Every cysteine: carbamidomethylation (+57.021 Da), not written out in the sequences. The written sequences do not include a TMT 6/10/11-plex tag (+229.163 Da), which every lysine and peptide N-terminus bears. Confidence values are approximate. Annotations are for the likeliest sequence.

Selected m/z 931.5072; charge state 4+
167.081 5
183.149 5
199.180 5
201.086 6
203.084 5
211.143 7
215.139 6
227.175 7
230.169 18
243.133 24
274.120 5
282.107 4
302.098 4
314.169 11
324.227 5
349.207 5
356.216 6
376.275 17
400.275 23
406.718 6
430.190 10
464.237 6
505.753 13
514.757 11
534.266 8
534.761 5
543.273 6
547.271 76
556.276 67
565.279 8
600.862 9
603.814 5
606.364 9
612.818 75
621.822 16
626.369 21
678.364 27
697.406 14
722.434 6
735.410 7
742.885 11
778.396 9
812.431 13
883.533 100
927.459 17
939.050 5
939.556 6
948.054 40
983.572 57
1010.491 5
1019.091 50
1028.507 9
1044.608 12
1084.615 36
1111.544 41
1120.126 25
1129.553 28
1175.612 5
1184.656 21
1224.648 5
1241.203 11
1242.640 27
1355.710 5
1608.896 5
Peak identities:
internal-LP-CO	183.149
internal-IL-CO	199.180
internal-EA	201.086
internal-AM	203.084
internal-LP	211.143
internal-TI	215.139
internal-IL	227.175
intact tag	230.169
internal-LE	243.133
internal-AMA	274.120
internal-ADD	302.098
internal-LEA	314.169
internal-PIL	324.227
internal-ILE	356.216
y1	376.275
b2	400.275
y8^2	600.862
y3	606.364
b4	626.369
b5	697.406
y4	735.410
b6	812.431
y13^2	883.533
b7	927.459
y14-H2O^2	939.050
y14-H2O^2+i	939.556
y14^2	948.054
y15^2	983.572
b8-H2O	1010.491
y16^2	1019.091
b8	1028.507
y7	1044.608
y17^2	1084.615
b9-H2O	1111.544
y18^2	1120.126
b9	1129.553
y19^2	1184.656
y20^2	1241.203
b10	1242.640
b11	1355.710
Proposed peptide: GLPEADDTTILEAMAAEPILIERPLVETEK
Certainty: 99%
Modifications: only the fixed ones | Chemical formula: C159[13C]8H278N36[15N]2O54S | Calculated mass: 3722.0105 Da | Mass error: -2.9 ppm | Matched intensity: 65% | Backbone bonds with an ion: 20 of 29 | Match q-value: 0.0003 | Protein match: Arsenate reductase (arsC, A0A5P6NA66) | Location: 70-99 | Organism: Qipengyuania flava | Neutral mass: 3722.000 Da

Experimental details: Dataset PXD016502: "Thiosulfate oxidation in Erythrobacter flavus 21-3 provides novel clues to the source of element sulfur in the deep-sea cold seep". Organism(s): Qipengyuania flava. Conditions of this sample: strain: 21-3; genome: CP032228; material: cells; genotype: wild type; medium: 2216E marine broth in artificial seawater. Protease used: trypsin. Tandem mass spectra were obtained on Q Exactive Plus by means of HCD fragmentation.